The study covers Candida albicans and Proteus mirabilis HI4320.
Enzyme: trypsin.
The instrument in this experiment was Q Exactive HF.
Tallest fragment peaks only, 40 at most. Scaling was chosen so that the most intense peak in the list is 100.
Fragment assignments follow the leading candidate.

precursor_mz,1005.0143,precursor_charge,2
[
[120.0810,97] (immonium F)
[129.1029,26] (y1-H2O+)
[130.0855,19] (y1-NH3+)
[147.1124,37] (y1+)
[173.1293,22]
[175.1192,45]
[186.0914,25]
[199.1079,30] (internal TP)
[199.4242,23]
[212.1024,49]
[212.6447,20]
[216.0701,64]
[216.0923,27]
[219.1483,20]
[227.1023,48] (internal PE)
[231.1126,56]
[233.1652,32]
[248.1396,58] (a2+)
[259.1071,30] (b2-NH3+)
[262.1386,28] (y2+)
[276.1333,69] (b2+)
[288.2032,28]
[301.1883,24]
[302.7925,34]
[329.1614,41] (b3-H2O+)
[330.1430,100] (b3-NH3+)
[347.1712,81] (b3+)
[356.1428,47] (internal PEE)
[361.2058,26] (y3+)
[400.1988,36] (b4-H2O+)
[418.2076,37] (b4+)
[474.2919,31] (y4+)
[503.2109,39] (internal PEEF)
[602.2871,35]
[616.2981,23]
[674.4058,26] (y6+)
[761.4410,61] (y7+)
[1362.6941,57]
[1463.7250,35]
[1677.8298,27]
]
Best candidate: QFAAQTPEEFVSSLLVDK (99%)
Mods: none | Theoretical neutral mass: 2008.0153 Da | Mass error: -0.6 ppm | Matched intensity: 60% | Backbone bonds with an ion: 9 of 17 | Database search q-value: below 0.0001 | From protein: Riboflavin biosynthesis protein (ribF, B4F2T4) | Position in protein: 97-114 | Observed mass: 2008.014 Da | Order not shown by the fragments: Q1-F2, Q5-V11, S13-L14